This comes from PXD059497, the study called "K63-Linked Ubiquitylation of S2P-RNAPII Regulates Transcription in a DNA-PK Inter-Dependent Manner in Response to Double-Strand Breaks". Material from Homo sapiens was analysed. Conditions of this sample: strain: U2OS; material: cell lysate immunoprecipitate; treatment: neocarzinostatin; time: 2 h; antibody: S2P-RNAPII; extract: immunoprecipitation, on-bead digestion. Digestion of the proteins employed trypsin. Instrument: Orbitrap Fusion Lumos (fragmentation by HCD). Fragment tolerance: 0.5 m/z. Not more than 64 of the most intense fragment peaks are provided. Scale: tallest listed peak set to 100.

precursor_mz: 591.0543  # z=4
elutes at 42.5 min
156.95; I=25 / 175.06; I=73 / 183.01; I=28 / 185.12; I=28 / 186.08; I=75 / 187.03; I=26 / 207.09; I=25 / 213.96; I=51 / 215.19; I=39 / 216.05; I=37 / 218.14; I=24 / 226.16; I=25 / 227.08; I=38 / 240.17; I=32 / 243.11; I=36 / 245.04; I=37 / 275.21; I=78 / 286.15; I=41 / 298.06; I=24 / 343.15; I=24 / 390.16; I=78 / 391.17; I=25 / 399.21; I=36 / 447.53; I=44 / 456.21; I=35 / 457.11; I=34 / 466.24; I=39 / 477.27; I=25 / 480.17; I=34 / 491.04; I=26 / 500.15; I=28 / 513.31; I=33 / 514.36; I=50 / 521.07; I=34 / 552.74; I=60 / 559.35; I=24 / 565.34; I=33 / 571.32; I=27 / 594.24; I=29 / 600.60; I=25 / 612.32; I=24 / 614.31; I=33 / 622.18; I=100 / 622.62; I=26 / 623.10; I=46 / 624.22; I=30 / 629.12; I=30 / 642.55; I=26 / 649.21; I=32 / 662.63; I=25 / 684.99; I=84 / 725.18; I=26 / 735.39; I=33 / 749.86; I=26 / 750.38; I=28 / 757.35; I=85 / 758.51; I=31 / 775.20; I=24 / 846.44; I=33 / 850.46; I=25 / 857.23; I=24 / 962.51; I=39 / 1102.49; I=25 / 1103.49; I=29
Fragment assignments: 218.14 = y2, 275.21 = y3, 286.15 = b2, 390.16 = y4, 391.17 = y4 isotope, 399.21 = b3, 500.15 = b12^3 or b8^2, 513.31 = b4, 521.07 = y5, 614.31 = b15^3 or a5, 622.18 = y6, 684.99 = b11^2, 735.39 = y7, 749.86 = b12^2, 757.35 = b6, 758.51 = b6 isotope, 1103.49 = y19^2
ID: RELNEDKLEKLEELTMDGAK 99%
Theoretical neutral mass: 2360.1893 Da
Mass error: -0.5 ppm
Cleavages seen: 13 of 19
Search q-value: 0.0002
Order not shown by the fragments: E5-D6, K7-L11, A19-K20